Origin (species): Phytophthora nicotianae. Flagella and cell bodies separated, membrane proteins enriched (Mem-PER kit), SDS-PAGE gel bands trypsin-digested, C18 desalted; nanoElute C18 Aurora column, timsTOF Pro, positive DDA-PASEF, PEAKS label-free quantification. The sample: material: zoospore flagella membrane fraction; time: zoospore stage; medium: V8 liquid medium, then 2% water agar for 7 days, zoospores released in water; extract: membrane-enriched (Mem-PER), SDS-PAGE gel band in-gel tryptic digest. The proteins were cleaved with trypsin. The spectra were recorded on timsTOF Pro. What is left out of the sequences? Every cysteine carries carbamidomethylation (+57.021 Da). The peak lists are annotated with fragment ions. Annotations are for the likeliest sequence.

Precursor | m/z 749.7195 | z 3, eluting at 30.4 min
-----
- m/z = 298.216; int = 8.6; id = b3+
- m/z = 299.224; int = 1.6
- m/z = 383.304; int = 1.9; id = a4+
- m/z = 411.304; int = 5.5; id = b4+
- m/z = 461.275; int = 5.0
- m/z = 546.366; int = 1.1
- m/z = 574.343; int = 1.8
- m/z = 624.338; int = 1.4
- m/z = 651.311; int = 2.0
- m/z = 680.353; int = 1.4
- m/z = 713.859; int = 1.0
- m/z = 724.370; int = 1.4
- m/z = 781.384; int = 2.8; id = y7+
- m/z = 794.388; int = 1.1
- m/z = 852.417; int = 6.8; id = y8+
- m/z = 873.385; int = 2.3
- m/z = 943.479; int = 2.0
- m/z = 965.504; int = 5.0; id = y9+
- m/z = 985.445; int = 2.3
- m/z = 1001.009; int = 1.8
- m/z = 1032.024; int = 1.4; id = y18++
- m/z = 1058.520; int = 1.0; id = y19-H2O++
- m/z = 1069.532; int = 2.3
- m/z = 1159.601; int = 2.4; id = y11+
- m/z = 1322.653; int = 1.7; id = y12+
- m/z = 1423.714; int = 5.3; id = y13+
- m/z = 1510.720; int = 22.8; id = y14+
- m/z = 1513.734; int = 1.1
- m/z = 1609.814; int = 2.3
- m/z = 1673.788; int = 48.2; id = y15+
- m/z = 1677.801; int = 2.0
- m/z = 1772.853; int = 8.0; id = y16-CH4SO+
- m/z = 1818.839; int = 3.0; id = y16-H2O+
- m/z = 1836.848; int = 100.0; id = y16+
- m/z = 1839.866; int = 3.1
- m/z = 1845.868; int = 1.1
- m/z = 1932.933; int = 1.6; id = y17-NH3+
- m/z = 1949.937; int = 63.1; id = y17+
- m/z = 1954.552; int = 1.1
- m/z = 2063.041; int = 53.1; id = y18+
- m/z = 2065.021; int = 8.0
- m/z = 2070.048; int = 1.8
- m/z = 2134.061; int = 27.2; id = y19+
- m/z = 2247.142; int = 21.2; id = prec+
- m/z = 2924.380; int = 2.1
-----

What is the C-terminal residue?
K (lysine).

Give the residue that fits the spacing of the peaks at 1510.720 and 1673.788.
Gap 163.068: tyrosine (Y), residue mass 163.063.

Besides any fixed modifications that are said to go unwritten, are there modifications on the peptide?
Yes, the following: oxidation on M15.

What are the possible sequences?
IAIIYYSTYGHIATM[Oxidation]AESVK
Assignment confidence: 0.99